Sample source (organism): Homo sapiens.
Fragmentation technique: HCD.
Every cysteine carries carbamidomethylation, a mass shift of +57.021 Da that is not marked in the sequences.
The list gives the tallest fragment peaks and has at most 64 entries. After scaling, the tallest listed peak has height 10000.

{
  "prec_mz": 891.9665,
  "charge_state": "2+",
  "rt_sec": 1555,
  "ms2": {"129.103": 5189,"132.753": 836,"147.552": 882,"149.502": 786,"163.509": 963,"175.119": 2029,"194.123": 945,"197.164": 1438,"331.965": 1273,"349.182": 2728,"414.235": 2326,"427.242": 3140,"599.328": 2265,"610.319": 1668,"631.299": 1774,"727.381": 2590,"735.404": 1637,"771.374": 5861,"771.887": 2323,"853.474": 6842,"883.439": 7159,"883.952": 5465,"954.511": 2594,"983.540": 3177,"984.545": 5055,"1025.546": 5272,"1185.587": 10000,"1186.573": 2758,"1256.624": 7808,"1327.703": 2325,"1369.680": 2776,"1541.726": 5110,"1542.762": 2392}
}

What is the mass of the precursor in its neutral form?
Computed: 1781.918 Da. Method: (m/z − 1.00728) × 2.

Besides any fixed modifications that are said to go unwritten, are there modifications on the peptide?
Nope.

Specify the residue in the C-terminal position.
That is arginine (R).

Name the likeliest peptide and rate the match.
KIGDLACANIQHLSSR 99%

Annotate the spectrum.
175.119 -> y1, 349.182 -> y3, 414.235 -> b4, 599.328 -> y5, 727.381 -> y6, 771.374 -> y14 2+, 883.439 -> p-NH3 2+, 954.511 -> y8, 1025.546 -> y9, 1185.587 -> y10, 1256.624 -> y11, 1369.680 -> y12, 1541.726 -> y14